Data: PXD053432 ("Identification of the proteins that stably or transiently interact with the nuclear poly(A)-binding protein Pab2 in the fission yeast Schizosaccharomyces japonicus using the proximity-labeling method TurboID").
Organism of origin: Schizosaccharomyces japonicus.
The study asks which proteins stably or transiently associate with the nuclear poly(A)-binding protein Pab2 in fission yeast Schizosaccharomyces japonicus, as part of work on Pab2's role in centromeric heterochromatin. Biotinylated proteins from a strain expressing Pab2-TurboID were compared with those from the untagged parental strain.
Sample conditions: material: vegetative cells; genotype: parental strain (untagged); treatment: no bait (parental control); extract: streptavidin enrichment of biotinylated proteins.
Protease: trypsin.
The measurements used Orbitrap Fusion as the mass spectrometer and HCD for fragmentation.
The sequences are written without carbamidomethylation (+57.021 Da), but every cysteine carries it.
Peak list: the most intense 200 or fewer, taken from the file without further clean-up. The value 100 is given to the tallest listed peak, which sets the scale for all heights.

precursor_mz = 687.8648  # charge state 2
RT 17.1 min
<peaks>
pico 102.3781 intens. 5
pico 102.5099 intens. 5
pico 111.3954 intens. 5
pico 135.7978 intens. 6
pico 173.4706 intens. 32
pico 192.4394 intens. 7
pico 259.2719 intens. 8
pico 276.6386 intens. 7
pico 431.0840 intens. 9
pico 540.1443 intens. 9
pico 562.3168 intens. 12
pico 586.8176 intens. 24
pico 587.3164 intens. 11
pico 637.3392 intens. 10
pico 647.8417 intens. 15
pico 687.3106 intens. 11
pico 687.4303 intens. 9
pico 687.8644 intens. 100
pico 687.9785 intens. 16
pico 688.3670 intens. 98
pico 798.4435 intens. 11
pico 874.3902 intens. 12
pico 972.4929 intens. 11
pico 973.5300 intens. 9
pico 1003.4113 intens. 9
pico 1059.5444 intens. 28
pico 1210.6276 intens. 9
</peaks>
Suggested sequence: TTLSSSHVSQVTK
Certainty: very strong
Chemical formula: C57H99N17O22; Calculated monoisotopic mass: 1373.7151 Da; Share of listed intensity explained: 63%; Bond coverage: 6 of 12; Protein's organism: Schizosaccharomyces japonicus; Precursor neutral mass: 1373.715 Da; Stretches of unproven order: H7-V8, S9-K13
Matched peaks: y5 562.3168, y11++ 586.8176, y11++ iso1 587.3164, y12++ 637.3392, precursor++ 687.8644, precursor++ iso1 688.3670, y7 798.4435, y9 972.4929, y10 1059.5444